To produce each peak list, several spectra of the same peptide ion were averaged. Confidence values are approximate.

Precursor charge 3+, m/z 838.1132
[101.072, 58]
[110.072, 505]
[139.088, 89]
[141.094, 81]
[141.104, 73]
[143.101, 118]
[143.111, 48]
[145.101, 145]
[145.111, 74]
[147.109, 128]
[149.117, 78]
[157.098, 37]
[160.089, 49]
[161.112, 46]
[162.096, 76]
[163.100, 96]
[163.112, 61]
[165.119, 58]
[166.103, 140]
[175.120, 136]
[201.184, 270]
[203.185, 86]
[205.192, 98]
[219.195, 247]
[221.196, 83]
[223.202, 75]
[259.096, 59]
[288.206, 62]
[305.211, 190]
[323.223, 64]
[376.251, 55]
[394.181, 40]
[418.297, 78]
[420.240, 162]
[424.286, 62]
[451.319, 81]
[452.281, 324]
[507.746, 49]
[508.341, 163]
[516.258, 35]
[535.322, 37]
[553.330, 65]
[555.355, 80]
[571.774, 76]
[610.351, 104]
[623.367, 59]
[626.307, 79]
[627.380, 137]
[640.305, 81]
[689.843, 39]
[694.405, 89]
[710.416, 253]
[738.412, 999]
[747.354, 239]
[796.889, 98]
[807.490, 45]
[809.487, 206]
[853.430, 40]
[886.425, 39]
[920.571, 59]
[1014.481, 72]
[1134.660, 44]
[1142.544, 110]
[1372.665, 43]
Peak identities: 101.072 is imm(Q) | 110.072 is imm(H) | 305.211 is tag ion | 394.181 is b4^2+ | 420.240 is b1 | 451.319 is y1 | 452.281 is y6-NH3^2+ | 507.746 is b6^2+ | 508.341 is y2 | 571.774 is b7^2+ | 623.367 is y3 | 640.305 is b8^2+ | 689.843 is b9^2+ | 694.405 is y4 | 747.354 is b10^2+ | 796.889 is b11^2+ | 807.490 is y5 | 853.430 is b12^2+ | 886.425 is b5 | 920.571 is y6 | 1014.481 is b6 | 1134.660 is y8 | 1142.544 is b7
Top candidate: (itraq8)-DHDDVQQHVDVLLADGK(itraq8), probability 99%
Mods: an iTRAQ 8-plex tag on the N-terminus and an iTRAQ 8-plex tag on K17; Calculated monoisotopic mass: 2511.3179 Da; Bond coverage: 14 of 16; Organism: Escherichia coli

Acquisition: Taxonomy: Escherichia coli. The fragments were produced by HCD.